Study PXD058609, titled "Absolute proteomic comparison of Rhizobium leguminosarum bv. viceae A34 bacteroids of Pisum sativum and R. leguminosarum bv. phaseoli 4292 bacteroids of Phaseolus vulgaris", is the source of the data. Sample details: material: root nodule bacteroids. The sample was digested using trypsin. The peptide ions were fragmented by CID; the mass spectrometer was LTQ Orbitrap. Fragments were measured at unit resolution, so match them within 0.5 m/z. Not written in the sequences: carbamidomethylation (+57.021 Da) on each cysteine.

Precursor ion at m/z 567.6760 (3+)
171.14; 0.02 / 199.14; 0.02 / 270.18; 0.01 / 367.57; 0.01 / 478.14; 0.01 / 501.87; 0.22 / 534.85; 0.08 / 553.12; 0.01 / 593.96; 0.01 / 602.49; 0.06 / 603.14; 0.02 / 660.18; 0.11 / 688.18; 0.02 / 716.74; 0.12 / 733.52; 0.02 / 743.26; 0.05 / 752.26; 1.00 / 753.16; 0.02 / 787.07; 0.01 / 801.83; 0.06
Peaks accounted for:
y11 2+ 602.49
y12 2+ 660.18
y13 2+ 716.74
y14 2+ 752.26
y14 3+ 501.87
y15 2+ 801.83
y15 3+ 534.85
b2 199.14
b3 270.18
Proposed peptides:
  VVALDVKAGDRILFGK, probability 0.90
PTMs: none | Formula: C78H133N21O21 | Calculated monoisotopic mass: 1699.9985 Da | Mass error: +4.5 ppm | Share of listed intensity explained: 88% | Backbone bonds with an ion: 5 of 15 | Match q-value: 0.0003 | Protein: Co-chaperonin GroES (groES, B5ZRD7) | Taxon: Rhizobium leguminosarum | Residues whose order the peaks leave open: V6-K16